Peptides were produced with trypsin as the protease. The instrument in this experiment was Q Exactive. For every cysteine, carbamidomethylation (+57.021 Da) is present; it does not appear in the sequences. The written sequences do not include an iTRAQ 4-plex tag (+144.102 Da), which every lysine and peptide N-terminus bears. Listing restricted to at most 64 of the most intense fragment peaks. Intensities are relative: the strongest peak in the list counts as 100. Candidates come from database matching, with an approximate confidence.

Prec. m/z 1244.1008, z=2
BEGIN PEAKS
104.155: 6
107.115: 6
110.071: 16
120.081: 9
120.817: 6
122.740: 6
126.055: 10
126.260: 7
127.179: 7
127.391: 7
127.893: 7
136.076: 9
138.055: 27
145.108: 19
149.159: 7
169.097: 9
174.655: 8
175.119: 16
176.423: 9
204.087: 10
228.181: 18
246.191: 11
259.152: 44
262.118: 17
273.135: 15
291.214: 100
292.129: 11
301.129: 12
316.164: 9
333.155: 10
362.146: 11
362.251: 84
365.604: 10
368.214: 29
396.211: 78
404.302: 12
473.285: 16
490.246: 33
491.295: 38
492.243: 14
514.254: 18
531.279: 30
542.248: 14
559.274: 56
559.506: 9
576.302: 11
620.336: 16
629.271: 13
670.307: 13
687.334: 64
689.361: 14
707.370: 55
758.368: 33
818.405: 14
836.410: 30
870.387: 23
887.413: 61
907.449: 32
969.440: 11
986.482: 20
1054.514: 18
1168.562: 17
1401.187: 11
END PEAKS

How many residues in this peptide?
The peptide has 19 residues.

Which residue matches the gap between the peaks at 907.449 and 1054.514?
A residue mass of 147.068, that of phenylalanine (F), matches the observed gap of 147.065.

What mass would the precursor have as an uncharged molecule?
2486.187 Da; that is (m/z − 1.00728) times 2.

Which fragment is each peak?
110.07: imm(H), 120.08: imm(F), 136.08: imm(Y), 145.11: cleaved tag, 259.15: b(1), 262.12: internal NF, 273.14: internal HY-CO, 291.21: y(1), 292.13: internal YQ, 301.13: internal HY, 333.16: internal NFA, 362.25: y(2), 368.21: a(2), 396.21: b(2), 473.29: y(3)-H2O, 491.30: y(3), 531.28: a(3), 542.25: b(3)-NH3, 559.27: b(3), 620.34: y(4), 670.31: b(4)-NH3, 687.33: b(4), 689.36: y(5)-H2O, 707.37: y(5), 758.37: b(5), 818.41: y(6)-H2O, 836.41: y(6), 870.39: b(6)-NH3, 887.41: b(6), 907.45: y(7), 986.48: b(7), 1054.51: y(8), 1168.56: y(9)

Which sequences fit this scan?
{"NHYQAEVFSVNFAESEEAK": "99%"}

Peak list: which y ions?
y1, y2, y3, y4, y5, y6, y7, y8 and y9.